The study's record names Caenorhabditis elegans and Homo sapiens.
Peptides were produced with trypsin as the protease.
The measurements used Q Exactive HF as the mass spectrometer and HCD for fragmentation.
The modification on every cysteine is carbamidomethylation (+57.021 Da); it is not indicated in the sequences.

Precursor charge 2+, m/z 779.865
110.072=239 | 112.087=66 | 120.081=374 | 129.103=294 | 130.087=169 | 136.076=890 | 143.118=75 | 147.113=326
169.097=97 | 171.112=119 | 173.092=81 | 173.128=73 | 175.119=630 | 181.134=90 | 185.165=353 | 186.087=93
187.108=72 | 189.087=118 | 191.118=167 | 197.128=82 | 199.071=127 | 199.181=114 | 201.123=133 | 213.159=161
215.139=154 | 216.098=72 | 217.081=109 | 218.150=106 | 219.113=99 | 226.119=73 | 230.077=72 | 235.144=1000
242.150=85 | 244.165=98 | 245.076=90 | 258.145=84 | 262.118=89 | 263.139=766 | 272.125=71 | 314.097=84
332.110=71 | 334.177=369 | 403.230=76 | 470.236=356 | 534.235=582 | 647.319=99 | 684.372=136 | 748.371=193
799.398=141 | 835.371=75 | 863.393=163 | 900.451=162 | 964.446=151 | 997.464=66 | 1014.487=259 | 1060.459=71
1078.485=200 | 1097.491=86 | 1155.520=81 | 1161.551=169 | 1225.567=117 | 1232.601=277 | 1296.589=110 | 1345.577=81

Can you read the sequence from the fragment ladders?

A neutral mass of 1557.715 Da follows from the precursor at m/z 779.865 with charge 2+.

y series, read from the C-terminus, beginning at water plus a proton (19.018):
y1 175.119: +156.101 = R
y(n) 534.235: +359.116 = an unassigned stretch
y(n) 647.319: +113.084 = L/I
y(n) 748.371: +101.052 = T
y(n) 863.393: +115.022 = D
y(n) 964.446: +101.053 = T
y(n) 1078.485: +114.039 = N
y(n) 1296.589: +218.104 = perhaps A + F (order unknown)
MH+ exceeds the last y ion by 262.13, corresponding to perhaps V + Y (order unknown)

b-ion series, N-terminus onward, starting at 1.007 (a proton):
b2 263.139: +262.132 = perhaps V + Y (order unknown)
b3 334.177: +71.038 = A

Joining the ladders at b 334.177 and y 1078.485: 147.07 = F

These singly charged ions give only part of the sequence: [262.132]AFNTDTL[359.116]R. Mass does not tell L from I, so L stands for either.

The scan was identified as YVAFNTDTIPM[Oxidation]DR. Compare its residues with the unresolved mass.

The gap of 262.132 is YV, calculated 262.132.
The gap of 359.116 is PM[Oxidation]D, calculated 359.115.
Whole peptide: calculated 1557.713 Da, measured 1557.715.

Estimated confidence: firm
Annotation: y1 (175.119) | y4 (534.235) | y5 (647.319) | y6 (748.371) | y7 (863.393) | y8 (964.446) | y9 (1078.485) | y11 (1296.589) | b2 (263.139) | b3 (334.177) | y4-CH4SO (470.236) | y6-CH4SO (684.372) | y7-CH4SO (799.398) | y9-CH4SO (1014.487) | y10-CH4SO (1161.551) | y11-CH4SO (1232.601) | a2 (235.144) | int VA-CO (143.118) | int VA (171.112) | int TD-CO (189.087) | int AF-CO (191.118) | int TI-H2O (197.128) | int TD-H2O (199.071) | int TI (215.139) | int NT (216.098) | int TD (217.081) | int AF (219.113) | int FN (262.118) | R-NH3 immonium (112.087) | F immonium (120.081) | Y immonium (136.076)